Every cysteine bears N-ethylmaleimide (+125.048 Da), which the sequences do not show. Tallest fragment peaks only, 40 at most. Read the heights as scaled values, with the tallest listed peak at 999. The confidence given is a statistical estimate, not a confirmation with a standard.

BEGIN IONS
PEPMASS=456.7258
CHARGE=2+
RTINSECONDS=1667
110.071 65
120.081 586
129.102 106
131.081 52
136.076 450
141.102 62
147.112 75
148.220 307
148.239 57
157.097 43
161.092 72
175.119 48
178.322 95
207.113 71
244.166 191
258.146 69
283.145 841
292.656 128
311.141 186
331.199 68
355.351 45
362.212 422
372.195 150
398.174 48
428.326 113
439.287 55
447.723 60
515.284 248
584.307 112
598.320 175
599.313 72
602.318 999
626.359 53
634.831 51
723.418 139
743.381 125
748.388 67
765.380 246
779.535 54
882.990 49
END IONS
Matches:
- FYSPSSPK (confidence 99%)
PTMs: none; Precursor error: -2.0 ppm; Intensity explained: 64%; Bonds covered: 6 of 7; Measured neutral mass: 911.437 Da; Stretches of unproven order: P4-S5
Labelled peaks:
immonium F: 120.081
y1-H2O+: 129.102
immonium Y: 136.076
y1+: 147.112
y2+: 244.166
y5++: 258.146
a2+: 283.145
y6-H2O++: 292.656
b2+: 311.141
y3+: 331.199
b3+: 398.174
prec-H2O++: 447.723
y5+: 515.284
y6-H2O+: 584.307
y6+: 602.318
y7+: 765.380

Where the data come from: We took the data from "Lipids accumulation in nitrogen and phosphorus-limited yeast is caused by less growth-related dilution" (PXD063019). The study's record names Yarrowia lipolytica and Rhodotorula toruloides. Sample conditions: strain: IFO0880; material: cells; method: label-free data-dependent acquisition, Orbitrap Fusion Lumos. Enzymatic digestion was performed using trypsin. Fragmentation mode: HCD.